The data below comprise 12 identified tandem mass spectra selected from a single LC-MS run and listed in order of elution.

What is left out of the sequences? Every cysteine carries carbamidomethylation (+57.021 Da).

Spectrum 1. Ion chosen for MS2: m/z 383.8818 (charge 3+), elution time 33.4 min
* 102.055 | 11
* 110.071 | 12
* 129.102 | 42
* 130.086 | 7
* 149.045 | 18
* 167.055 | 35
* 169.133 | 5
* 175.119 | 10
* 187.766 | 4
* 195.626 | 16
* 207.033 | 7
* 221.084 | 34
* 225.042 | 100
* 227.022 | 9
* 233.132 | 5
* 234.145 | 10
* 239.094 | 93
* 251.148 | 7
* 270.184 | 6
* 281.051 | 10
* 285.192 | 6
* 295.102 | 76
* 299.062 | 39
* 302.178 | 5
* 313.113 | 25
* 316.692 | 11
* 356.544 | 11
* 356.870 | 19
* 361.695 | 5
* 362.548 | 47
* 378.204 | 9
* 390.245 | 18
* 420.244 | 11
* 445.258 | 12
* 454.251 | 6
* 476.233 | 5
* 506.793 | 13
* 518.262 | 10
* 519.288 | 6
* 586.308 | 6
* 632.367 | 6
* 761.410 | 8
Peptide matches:
* M[+15.9949]IKELESKR 90%
Modifications: oxidation on M1
Precursor mass error: +1.1 ppm
Fragment assignments: 175.119: y1 | 390.245: y3 | 195.626: y3 2+ | 519.288: y4 | 632.367: y5 | 316.692: y5 2+ | 761.410: y6 | 445.258: y7 2+ | 518.262: b4 | 233.132: a2 | 362.548: parent-CH4SO 3+ | 378.204: parent-NH3 3+ | 102.055: imm. E

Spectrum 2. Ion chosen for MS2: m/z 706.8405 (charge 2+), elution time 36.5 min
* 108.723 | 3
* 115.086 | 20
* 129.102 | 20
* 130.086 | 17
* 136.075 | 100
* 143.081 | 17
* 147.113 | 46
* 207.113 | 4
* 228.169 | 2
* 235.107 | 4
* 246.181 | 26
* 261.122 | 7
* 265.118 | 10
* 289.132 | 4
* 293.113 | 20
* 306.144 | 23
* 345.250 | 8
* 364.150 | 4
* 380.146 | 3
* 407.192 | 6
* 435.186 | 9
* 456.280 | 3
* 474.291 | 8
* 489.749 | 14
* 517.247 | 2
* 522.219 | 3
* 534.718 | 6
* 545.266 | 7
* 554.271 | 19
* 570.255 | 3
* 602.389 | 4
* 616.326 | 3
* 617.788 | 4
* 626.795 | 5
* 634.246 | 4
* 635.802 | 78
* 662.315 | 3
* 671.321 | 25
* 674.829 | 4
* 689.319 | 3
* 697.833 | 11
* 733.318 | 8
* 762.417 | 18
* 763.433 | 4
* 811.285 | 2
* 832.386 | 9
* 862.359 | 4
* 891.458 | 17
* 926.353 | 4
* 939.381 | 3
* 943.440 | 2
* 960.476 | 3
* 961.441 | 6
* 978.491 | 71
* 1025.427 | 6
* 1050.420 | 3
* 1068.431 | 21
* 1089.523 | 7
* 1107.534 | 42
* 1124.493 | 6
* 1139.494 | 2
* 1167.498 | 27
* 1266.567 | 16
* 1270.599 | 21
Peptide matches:
* AAYESECKEVVK 99%
Modifications: only the fixed ones
Precursor mass error: +0.8 ppm
Fragment assignments: 147.113: y1 | 246.181: y2 | 345.250: y3 | 474.291: y4 | 602.389: y5 | 762.417: y6 | 891.458: y7 | 978.491: y8 | 489.749: y8 2+ | 1107.534: y9 | 554.271: y9 2+ | 1270.599: y10 | 635.802: y10 2+ | 671.321: y11 2+ | 143.081: b2 | 306.144: b3 | 435.186: b4 | 522.219: b5 | 811.285: b7 | 939.381: b8 | 1068.431: b9 | 534.718: b9 2+ | 1167.498: b10 | 1266.567: b11 | 129.102: y1-H2O | 130.086: y1-NH3 | 228.169: y2-H2O | 456.280: y4-H2O | 960.476: y8-H2O | 1089.523: y9-H2O | 545.266: y9-H2O 2+ | 626.795: y10-H2O 2+ | 662.315: y11-H2O 2+ | 1050.420: b9-H2O | 115.086: a2 | 407.192: a4 | 697.833: parent-H2O 2+ | 207.113: int. AY-CO | 235.107: int. AY | 265.118: int. YE-CO | 289.132: int. CK | 293.113: int. YE | 364.150: int. AYE | 380.146: int. YES | 517.247: int. CKEV | 136.075: imm. Y

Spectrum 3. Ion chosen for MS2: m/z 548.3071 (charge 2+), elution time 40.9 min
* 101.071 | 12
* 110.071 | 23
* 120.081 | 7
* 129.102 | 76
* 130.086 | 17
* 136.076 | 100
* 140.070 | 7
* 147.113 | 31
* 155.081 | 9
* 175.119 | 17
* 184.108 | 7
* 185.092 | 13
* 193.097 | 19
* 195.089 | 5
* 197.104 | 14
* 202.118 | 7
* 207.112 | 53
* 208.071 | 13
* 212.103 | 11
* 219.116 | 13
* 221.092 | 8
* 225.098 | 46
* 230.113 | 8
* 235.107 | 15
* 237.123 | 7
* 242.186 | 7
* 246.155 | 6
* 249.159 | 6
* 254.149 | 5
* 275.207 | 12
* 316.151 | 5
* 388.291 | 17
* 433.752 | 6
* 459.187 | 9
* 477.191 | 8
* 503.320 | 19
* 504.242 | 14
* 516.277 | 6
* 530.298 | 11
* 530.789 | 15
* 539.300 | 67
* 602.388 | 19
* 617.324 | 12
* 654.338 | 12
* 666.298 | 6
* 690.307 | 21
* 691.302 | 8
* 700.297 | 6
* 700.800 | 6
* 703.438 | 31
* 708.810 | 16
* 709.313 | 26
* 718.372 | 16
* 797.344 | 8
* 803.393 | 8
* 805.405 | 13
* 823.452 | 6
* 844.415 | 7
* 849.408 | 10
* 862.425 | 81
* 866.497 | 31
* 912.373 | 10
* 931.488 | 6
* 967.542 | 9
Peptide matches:
* QTYTVDLKK 99%
Modifications: none
Precursor mass error: +2.3 ppm
Fragment assignments: 147.113: y1 | 275.207: y2 | 388.291: y3 | 503.320: y4 | 602.388: y5 | 703.438: y6 | 866.497: y7 | 433.752: y7 2+ | 967.542: y8 | 230.113: b2 | 129.102: y1-H2O | 130.086: y1-NH3 | 212.103: b2-H2O | 690.307: b6-H2O | 803.393: b7-H2O | 931.488: b8-H2O | 101.071: a1 | 202.118: a2 | 539.300: parent-H2O 2+ | 242.186: int. LK | 316.151: int. TVD | 136.076: imm. Y
Looks chimeric with: AYGSTIEEAR, charge 2, m/z 548.77; its peaks: 175.119: y1 | 235.107: b2 | 246.155: y2 | 504.242: y4 | 617.324: y5 | 718.372: y6 | 805.405: y7 | 862.425: y8

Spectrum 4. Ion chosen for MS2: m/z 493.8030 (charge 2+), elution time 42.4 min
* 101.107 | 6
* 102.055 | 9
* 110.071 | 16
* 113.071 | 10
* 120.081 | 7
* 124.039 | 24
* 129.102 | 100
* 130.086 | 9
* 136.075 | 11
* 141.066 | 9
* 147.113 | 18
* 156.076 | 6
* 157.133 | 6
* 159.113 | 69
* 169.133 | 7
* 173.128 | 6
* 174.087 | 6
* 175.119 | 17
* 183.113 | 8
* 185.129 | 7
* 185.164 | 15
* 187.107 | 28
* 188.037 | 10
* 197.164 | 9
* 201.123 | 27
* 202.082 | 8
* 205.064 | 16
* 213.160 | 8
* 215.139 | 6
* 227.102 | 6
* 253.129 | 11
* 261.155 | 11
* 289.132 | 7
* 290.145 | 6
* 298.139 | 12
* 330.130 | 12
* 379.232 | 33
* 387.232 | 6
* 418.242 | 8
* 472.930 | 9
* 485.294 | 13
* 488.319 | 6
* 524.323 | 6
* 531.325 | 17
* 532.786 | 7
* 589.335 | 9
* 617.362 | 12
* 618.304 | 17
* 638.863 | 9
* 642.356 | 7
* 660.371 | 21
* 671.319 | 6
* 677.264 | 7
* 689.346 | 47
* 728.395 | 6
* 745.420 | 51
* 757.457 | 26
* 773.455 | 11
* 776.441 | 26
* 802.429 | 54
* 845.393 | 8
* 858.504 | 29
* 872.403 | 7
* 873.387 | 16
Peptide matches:
* KIQELISR 90%
Modifications: none
Precursor mass error: -0.6 ppm
Fragment assignments: 175.119: y1 | 488.319: y4 | 617.362: y5 | 745.420: y6 | 858.504: y7 | 728.395: y6-NH3 | 101.107: a1 | 485.294: parent-NH3 2+ | 102.055: imm. E

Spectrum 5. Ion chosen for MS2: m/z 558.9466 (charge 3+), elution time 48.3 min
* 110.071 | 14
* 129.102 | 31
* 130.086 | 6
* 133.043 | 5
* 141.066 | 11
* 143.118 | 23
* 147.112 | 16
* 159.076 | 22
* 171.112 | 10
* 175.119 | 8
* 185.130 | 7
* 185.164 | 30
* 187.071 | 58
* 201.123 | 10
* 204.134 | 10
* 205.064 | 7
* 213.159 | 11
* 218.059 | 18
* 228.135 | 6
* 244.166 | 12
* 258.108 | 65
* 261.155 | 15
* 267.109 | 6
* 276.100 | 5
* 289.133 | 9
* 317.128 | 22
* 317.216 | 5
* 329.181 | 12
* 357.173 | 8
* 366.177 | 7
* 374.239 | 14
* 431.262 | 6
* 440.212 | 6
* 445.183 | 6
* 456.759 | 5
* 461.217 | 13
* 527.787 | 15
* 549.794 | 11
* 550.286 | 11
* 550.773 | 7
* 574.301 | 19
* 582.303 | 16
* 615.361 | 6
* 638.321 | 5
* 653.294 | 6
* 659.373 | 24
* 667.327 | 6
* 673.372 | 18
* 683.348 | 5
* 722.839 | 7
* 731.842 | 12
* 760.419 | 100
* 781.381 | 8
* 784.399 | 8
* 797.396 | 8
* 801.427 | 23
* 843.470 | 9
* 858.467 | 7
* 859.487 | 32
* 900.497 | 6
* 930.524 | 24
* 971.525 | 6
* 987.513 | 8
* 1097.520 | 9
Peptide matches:
* IVEHVYHNTPFYR 90%
Modifications: none
Precursor mass error: -8.0 ppm
Fragment assignments: 175.119: y1 | 582.303: y4 | 683.348: y5 | 797.396: y6 | 1097.520: y8 | 667.327: y10 2+ | 731.842: y11 2+ | 781.381: y12 2+ | 213.159: b2 | 722.839: y11-H2O 2+ | 185.164: a2 | 110.071: imm. H
Looks chimeric with: CGVQVIGCPK, charge 2, m/z 559.28; its peaks: 147.112: y1 | 218.059: b2 | 244.166: y2 | 317.128: b3 | 445.183: b4 | 461.217: y4 | 574.301: y5 | 673.372: y6 | 801.427: y7 | 900.497: y8

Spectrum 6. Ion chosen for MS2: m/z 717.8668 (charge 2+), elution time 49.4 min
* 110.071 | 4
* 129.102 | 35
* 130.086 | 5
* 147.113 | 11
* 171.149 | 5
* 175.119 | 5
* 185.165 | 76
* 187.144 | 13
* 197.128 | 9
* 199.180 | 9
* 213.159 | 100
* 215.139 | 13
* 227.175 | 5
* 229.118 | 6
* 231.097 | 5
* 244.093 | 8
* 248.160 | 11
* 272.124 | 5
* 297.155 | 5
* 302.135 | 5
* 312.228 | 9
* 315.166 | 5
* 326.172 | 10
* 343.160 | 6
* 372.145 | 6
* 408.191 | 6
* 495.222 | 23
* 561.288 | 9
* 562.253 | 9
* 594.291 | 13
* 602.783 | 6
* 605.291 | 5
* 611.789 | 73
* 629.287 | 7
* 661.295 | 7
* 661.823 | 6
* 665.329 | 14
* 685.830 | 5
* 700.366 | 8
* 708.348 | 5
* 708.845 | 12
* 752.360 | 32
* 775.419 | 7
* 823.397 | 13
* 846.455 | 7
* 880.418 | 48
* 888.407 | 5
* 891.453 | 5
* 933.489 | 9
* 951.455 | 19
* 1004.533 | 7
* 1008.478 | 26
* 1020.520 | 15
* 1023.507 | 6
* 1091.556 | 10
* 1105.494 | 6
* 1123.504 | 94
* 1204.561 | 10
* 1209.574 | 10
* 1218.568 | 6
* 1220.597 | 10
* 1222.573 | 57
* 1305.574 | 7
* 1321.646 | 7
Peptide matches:
* ITEASSATLKGEEV 90%
Modifications: none
Precursor mass error: -4.1 ppm
Fragment assignments: 561.288: y5 | 775.419: y7 | 846.455: y8 | 933.489: y9 | 1020.520: y10 | 1091.556: y11 | 1220.597: y12 | 1321.646: y13 | 215.139: b2 | 229.118: y2-H2O | 197.128: b2-H2O | 326.172: b3-H2O | 187.144: a2

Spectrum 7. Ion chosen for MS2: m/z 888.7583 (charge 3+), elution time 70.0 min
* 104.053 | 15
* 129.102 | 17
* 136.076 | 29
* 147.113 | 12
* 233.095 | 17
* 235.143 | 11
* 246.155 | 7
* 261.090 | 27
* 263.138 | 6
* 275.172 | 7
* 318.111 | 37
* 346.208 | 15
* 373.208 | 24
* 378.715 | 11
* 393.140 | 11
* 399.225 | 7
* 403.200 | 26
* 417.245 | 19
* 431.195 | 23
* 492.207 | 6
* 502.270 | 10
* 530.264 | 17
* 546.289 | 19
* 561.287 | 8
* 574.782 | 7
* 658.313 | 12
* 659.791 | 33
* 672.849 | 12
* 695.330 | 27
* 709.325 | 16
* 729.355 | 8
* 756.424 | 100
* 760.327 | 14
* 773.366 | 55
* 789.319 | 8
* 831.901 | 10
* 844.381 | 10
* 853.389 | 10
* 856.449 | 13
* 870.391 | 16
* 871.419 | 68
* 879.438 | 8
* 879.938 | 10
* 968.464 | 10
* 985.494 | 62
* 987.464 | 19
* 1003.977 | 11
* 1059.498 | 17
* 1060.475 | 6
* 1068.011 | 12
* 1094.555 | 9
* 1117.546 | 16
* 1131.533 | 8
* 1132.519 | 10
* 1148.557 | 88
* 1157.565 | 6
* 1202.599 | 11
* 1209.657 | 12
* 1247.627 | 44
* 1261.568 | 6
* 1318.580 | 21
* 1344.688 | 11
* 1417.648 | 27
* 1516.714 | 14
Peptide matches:
* MEGLVQADKCEGVVYNDPIEAAQK 99%
Modifications: only the fixed ones
Precursor mass error: -1.5 ppm
Fragment assignments: 147.113: y1 | 275.172: y2 | 346.208: y3 | 417.245: y4 | 546.289: y5 | 756.424: y7 | 378.715: y7 2+ | 985.494: y9 | 1148.557: y10 | 574.782: y10 2+ | 1247.627: y11 | 968.464: y17 2+ | 1003.977: y18 2+ | 1068.011: y19 2+ | 1117.546: y20 2+ | 1202.599: y22 2+ | 261.090: b2 | 318.111: b3 | 431.195: b4 | 530.264: b5 | 729.355: b7 | 844.381: b8 | 1132.519: b10 | 1318.580: b12 | 659.791: b12 2+ | 1417.648: b13 | 709.325: b13 2+ | 1516.714: b14 | 129.102: y1-H2O | 1131.533: y10-NH3 | 1059.498: y19-NH3 2+ | 233.095: a2 | 403.200: a4 | 502.270: a5 | 235.143: int. VY-CO | 263.138: int. VY | 393.140: int. YND | 399.225: int. EGLV | 492.207: int. VYND | 104.053: imm. M | 136.076: imm. Y

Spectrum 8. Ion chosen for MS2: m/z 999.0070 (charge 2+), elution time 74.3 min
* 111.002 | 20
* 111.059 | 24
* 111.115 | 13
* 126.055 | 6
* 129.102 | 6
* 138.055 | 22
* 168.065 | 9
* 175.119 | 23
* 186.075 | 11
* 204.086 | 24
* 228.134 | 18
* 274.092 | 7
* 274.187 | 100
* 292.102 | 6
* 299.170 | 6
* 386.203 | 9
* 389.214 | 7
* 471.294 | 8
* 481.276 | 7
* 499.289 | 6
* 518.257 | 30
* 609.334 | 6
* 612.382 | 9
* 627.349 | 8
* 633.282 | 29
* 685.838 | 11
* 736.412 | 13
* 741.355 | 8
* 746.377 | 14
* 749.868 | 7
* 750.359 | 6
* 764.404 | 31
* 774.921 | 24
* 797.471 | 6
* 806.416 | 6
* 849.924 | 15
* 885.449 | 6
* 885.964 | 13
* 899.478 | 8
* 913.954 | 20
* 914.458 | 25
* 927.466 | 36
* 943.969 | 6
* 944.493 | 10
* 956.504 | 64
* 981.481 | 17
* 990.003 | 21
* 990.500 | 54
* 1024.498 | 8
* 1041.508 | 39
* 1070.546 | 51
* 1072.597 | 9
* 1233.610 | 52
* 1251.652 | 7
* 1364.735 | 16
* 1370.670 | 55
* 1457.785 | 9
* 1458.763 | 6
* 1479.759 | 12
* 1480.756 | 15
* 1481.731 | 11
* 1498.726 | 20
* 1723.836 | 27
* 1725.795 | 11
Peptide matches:
* GLGASLQHYNPLIDEDVR 99%
Modifications: none
Precursor mass error: -1.0 ppm
Fragment assignments: 175.119: y1 | 274.187: y2 | 389.214: y3 | 518.257: y4 | 633.282: y5 | 956.504: y8 | 1070.546: y9 | 1233.610: y10 | 1370.670: y11 | 685.838: y11 2+ | 1498.726: y12 | 749.868: y12 2+ | 806.416: y13 2+ | 849.924: y14 2+ | 885.449: y15 2+ | 913.954: y16 2+ | 228.134: b3 | 299.170: b4 | 386.203: b5 | 499.289: b6 | 627.349: b7 | 764.404: b8 | 927.466: b9 | 1041.508: b10 | 1251.652: b12 | 1364.735: b13 | 1479.759: b14 | 1723.836: b16 | 741.355: y12-NH3 2+ | 481.276: b6-H2O | 609.334: b7-H2O | 471.294: a6 | 736.412: a8 | 899.478: a9 | 990.003: parent-H2O 2+ | 990.500: parent-NH3 2+ | 914.458: y16 2+ iso1 | 1480.756: b14 iso1

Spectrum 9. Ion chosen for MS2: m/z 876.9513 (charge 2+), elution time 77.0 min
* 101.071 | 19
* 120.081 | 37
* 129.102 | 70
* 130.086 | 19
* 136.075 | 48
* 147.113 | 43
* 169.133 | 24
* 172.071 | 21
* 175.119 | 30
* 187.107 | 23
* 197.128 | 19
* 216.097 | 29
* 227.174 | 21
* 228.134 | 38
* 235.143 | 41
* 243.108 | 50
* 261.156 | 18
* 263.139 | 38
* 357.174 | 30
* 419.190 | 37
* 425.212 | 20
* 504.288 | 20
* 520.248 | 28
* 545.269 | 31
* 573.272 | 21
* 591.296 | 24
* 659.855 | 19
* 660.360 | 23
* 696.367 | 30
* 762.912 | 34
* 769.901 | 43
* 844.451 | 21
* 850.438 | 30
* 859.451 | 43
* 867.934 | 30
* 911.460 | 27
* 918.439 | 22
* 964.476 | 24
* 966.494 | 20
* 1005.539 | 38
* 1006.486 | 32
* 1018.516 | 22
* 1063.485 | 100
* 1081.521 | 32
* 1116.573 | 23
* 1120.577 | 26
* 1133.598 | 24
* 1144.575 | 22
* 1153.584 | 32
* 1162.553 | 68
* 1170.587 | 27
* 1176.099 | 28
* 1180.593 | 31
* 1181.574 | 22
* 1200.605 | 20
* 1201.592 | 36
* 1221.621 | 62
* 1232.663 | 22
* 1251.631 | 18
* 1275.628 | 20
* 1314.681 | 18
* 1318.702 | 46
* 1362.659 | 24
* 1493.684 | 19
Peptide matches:
* DVFGITFEQGRNEIK 99%
Modifications: none
Precursor mass error: +2.2 ppm
Fragment assignments: 147.113: y1 | 1120.577: y9 | 1221.621: y10 | 696.367: y12 2+ | 769.901: y13 2+ | 419.190: b4 | 1493.684: b13 | 129.102: y1-H2O | 130.086: y1-NH3 | 187.107: a2 | 867.934: parent-H2O 2+ | 101.071: imm. Q | 120.081: imm. F

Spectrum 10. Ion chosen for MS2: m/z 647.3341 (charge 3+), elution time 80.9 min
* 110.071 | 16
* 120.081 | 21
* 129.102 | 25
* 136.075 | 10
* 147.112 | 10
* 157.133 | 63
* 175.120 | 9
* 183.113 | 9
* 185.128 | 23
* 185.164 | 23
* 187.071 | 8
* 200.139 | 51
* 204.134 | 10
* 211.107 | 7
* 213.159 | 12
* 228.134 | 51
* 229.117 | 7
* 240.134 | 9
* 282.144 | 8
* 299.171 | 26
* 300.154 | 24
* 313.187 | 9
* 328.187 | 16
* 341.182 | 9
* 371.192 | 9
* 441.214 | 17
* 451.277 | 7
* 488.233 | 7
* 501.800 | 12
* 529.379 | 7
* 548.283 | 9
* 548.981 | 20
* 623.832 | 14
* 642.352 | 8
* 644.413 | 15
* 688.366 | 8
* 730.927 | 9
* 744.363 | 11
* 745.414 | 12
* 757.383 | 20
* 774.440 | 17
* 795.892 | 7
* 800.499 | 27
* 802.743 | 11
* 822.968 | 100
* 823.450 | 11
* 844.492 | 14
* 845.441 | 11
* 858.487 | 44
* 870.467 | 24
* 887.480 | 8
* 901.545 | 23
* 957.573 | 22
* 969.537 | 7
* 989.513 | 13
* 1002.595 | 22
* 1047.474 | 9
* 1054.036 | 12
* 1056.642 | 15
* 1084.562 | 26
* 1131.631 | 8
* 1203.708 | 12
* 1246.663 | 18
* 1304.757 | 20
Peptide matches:
* DRVPFEHLTPLFPDEK 90%
Modifications: none
Precursor mass error: -1.8 ppm
Fragment assignments: 147.112: y1 | 488.233: y4 | 845.441: y7 | 744.363: b6 | 441.214: b7 2+ | 548.283: b9 2+ | 129.102: y1-H2O | 110.071: imm. H | 120.081: imm. F

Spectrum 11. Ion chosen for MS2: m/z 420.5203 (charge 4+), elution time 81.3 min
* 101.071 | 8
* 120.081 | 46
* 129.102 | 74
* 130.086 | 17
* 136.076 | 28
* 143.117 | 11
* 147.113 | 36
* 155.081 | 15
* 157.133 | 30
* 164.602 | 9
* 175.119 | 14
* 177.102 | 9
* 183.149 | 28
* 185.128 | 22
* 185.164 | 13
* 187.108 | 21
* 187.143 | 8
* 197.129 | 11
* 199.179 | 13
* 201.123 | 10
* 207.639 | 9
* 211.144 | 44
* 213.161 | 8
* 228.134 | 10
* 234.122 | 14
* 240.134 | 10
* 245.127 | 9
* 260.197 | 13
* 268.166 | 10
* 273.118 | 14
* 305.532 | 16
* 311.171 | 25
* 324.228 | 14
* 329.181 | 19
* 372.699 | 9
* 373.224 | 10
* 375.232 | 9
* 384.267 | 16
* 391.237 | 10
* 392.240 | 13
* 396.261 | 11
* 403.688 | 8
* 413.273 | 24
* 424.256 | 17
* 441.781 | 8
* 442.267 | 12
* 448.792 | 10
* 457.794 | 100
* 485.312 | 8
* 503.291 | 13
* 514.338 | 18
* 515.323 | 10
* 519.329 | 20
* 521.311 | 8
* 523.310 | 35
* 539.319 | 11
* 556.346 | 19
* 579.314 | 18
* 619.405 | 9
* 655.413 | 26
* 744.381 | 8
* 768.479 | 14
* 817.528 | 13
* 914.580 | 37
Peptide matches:
* AGVTIPIIPGIKPFKK 99%
Modifications: none
Precursor mass error: -1.5 ppm
Fragment assignments: 147.113: y1 | 519.329: y4 | 817.528: y7 | 914.580: y8 | 457.794: y8 2+ | 305.532: y8 3+ | 514.338: y9 2+ | 619.405: y11 2+ | 413.273: y11 3+ | 228.134: b3 | 329.181: b4 | 442.267: b5 | 539.319: b6 | 129.102: y1-H2O | 130.086: y1-NH3 | 311.171: b4-H2O | 424.256: b5-H2O | 521.311: b6-H2O | 101.071: a2 | 268.166: int. IPG | 324.228: int. IPI | 373.224: int. KPF | 396.261: int. PGIK | 120.081: imm. F

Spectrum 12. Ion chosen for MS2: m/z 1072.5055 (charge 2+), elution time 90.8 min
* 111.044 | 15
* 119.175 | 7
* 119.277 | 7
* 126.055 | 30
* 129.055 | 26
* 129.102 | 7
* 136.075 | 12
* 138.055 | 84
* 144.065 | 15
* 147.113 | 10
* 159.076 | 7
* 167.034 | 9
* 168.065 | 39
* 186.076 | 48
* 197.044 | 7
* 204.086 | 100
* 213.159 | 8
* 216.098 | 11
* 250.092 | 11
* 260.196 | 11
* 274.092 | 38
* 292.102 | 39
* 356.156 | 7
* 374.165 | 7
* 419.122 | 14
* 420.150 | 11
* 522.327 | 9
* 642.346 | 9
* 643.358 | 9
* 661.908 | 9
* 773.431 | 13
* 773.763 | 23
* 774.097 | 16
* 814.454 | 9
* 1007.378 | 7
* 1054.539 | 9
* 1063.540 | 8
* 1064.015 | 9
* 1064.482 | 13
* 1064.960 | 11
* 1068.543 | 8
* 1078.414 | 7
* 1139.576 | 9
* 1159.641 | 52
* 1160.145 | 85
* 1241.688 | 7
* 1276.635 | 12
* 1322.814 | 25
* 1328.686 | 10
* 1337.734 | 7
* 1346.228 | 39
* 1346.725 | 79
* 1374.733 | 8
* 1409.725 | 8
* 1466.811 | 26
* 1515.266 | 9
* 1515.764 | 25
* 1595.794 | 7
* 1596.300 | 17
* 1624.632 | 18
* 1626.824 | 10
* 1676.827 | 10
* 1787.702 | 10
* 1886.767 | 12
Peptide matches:
* CEEVCPQNTIVALNFPPR 90%
Modifications: only the fixed ones
Precursor mass error: -10.5 ppm
Fragment assignments: 814.454: y7 | 1241.688: y11 | 1466.811: y13 | 1626.824: y14 | 419.122: b3 | 1064.015: parent-NH3 2+

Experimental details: The study asks how gut Bacteroides and Parabacteroides hosts adapt to persistent phage infection (crAss-like and other phages), allowing phage and host to coexist. Four phage-host pairs were serially co-cultured with phage, or without phage as controls, for 5 days in FAB medium, with 4 biological replicates each. Cell pellets and culture supernatants were collected at mid-log phase on day 5 for proteomics. Proteolysis was carried out with trypsin. Fragmentation was carried out by HCD, with Orbitrap Exploris 480 as the instrument.